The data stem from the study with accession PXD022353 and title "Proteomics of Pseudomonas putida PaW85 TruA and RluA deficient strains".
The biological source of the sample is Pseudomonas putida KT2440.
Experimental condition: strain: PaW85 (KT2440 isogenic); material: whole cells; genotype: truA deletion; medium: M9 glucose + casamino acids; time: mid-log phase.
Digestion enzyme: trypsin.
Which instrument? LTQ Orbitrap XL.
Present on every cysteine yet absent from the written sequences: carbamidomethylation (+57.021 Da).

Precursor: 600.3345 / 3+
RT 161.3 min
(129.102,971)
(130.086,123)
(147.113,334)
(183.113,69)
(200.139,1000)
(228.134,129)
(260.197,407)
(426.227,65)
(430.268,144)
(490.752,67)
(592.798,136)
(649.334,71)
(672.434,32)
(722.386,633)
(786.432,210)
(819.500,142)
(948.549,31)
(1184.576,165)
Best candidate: NIKPFGGHEFGLIEIK - 0.99
Calculated monoisotopic mass: 1797.9778 Da
Bonds covered: 9 of 15
Neutral mass: 1797.982 Da
Order taken from the database: N1-I2, P4-H8, I13-E14
Fragment assignments:
200.139 a2
129.102 y1-18
722.386 y13^2
260.197 y2
147.113 y1
786.432 y14^2
1184.576 b11
819.500 y7
592.798 b11^2
228.134 b2
130.086 y1-17
649.334 b12^2
490.752 b9^2
426.227 b8^2
672.434 y6
948.549 y8